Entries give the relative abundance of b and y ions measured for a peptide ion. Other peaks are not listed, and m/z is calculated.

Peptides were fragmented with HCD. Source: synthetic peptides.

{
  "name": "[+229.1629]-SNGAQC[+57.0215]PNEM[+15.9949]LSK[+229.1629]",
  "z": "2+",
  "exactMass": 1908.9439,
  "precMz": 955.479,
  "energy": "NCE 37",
  "masses": [317.2022,376.2757,431.2452,463.3078,488.2666,559.3038,576.3918,687.3623,723.4272,847.3929,1058.4886,1063.5656,1187.5312,1334.5667],
  "heights": [32,66,29,63,40,63,34,100,6,94,20,18,35,7],
  "annotation": ["b1","y1","b2","y2","b3","b4","y3","b5","y4","b6","b8","y7","b9","b10"]
}

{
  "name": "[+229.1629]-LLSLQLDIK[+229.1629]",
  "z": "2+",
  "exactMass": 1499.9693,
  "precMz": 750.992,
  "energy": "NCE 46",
  "masses": [343.2543,376.2757,456.3383,489.3598,543.3704,604.3867,656.4544,717.4708,784.5130,845.5294,1012.6240],
  "heights": [100,56,51,55,58,12,16,8,17,4,10],
  "annotation": ["b1","y1","b2","y2","b3","y3","b4","y4","b5","y5","b7"]
}

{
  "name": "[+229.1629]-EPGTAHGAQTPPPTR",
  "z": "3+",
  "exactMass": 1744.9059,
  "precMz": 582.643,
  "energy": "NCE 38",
  "masses": [175.1190,235.6397,276.1666,284.1661,334.6899,359.2128,373.2194,398.7192,411.7190,440.2297,462.7485,470.2722,475.7483,513.2870,531.2780,539.7776,566.7965,567.3250,590.3014,614.3347,617.3204,638.8278,668.3726,685.3718,694.3575,796.4312,822.4307,867.4683,879.4522,924.4897,950.4893,1061.5487,1078.5479],
  "heights": [12,4,1,12,1,28,7,1,48,92,1,21,46,5,17,33,2,100,13,27,2,2,30,84,9,20,7,14,2,47,2,2,1],
  "annotation": ["y1","y4²⁺","y2","y5²⁺","y6²⁺","b1","y3","y7²⁺","b6²⁺","b7²⁺","y9²⁺","y4","b8²⁺","b3","y10²⁺","b9²⁺","y11²⁺","y5","b10²⁺","b4","y12²⁺","b11²⁺","y6","b5","y14²⁺","y7","b6","y8","b7","y9","b8","y10","b9"]
}

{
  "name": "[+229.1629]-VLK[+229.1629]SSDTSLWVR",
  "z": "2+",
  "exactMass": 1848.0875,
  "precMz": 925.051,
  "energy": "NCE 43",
  "masses": [175.1190,274.1874,329.2386,442.3227,460.2667,544.8394,573.3508,595.3633,638.8793,660.3828,695.4213,704.3933,761.4304,799.5806,876.4574,963.4894,1050.5215,1088.6716,1276.7513,1407.7793,1520.8634,1674.9830],
  "heights": [100,14,63,30,16,51,14,14,37,10,7,3,71,8,3,4,7,16,5,3,3,4],
  "annotation": ["y1","y2","b1","b2","y3","b6²⁺","y4","b7²⁺","b8²⁺","y5","b9²⁺","y10²⁺","y6","b3","y7","y8","y9","b6","b8","y10","y11","b11"]
}

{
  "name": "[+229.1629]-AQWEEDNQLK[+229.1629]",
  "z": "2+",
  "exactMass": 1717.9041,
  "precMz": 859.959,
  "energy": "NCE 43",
  "masses": [301.2073,376.2757,429.2659,489.3598,615.3452,617.4184,731.4613,744.3878,846.4882,873.4304,975.5308,988.4573,1102.5002,1104.5735,1230.5588],
  "heights": [100,62,95,25,21,7,14,21,4,7,3,16,7,3,2],
  "annotation": ["b1","y1","b2","y2","b3","y3","y4","b4","y5","b5","y6","b6","b7","y7","b8"]
}

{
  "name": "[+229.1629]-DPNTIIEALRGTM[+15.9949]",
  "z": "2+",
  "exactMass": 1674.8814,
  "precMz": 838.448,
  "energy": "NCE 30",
  "masses": [345.1971,657.3405,664.3447,676.8904,755.9250,770.4246,883.5087,906.4713,1012.5513,1083.5884,1331.6987],
  "heights": [100,10,5,20,10,15,10,10,10,5,25],
  "annotation": ["b1","b4","y6","b10²⁺","b12²⁺","b5","b6","y8","b7","b8","y12"]
}